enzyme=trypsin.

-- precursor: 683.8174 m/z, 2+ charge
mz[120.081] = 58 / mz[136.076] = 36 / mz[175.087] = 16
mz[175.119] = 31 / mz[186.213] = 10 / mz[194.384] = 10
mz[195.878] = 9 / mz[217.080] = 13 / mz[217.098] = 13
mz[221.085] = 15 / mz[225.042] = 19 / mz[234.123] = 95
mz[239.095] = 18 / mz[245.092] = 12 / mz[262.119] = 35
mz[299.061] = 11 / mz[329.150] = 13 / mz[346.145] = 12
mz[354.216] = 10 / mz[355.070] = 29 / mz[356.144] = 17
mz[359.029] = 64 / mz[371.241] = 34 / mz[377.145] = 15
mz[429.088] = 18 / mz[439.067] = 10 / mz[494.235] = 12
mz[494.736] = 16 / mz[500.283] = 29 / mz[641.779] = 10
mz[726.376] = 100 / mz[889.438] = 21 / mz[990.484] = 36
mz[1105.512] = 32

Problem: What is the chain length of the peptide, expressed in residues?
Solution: 11 residues long.

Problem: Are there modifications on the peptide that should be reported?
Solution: No, none.

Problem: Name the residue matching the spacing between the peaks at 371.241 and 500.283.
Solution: They sit 129.042 apart, and that matches glutamate (E) (residue mass 129.043).

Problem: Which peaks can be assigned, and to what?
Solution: y1 +R 175.119, y3 +PV 371.241, y4 +E 500.283, y6 +PE 726.376, y7 +Y 889.438, y8 +T 990.484, y9 +D 1105.512, b2 +NF 262.119, b3 +D 377.145, y3-NH3 354.216, b2-NH3 245.092, a2 234.123, internal-DT 217.080, internal-PEE 356.144, immonium F 120.081, immonium Y 136.076

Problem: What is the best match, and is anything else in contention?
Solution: NFDTYPEEPVR
Assignment confidence: 0.99